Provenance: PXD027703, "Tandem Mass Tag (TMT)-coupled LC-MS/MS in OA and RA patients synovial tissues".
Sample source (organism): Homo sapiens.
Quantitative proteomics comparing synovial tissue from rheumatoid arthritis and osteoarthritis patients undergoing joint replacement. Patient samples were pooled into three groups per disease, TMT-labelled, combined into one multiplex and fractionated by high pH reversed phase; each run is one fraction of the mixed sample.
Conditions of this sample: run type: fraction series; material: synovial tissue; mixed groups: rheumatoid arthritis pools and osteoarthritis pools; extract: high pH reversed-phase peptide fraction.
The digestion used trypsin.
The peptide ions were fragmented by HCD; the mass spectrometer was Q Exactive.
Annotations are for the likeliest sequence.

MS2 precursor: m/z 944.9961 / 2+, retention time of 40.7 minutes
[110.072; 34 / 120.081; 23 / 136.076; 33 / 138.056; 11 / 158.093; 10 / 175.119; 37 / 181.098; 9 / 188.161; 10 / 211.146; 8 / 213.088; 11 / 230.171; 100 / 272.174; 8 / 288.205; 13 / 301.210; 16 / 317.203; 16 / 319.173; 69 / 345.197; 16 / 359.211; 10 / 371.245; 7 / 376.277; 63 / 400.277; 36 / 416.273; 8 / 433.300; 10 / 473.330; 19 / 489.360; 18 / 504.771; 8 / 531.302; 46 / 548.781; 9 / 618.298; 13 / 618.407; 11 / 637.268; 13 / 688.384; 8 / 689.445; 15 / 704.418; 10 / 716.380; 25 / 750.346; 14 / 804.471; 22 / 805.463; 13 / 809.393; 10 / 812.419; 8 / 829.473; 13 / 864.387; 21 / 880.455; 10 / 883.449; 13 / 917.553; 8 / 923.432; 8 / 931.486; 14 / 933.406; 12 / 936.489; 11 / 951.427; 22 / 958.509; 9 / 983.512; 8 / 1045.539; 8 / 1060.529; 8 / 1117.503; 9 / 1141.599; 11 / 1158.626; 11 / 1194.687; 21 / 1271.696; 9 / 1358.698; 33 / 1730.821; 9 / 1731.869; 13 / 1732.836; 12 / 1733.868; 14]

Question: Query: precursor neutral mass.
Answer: 1887.978 Da, found by subtracting 1.00728 from the m/z and multiplying the difference by 2.

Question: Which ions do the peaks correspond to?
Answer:
230.171 tag ion
319.173 y3
531.302 b3
175.119 y1
1358.698 y13
716.380 b5
317.203 b1
931.486 y9
829.473 b6
936.489 p-NH3^2
1141.599 b9-NH3
1158.626 b9
158.093 y1-NH3
958.509 b7
1271.696 b10
688.384 a5
416.273 b2
1060.529 y10
1045.539 b8

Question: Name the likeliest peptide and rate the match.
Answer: [+229.1629]-SVN[+0.9840]GQIESLISPDGSR, probability 99%

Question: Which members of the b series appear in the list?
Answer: b1, b2, b3, b5, b6, b7, b8, b9 and b10.

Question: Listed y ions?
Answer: y1, y3, y9, y10 and y13.

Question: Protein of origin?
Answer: Collagen alpha-1(III) chain (COL3A1, P02461), residues 1240 to 1255.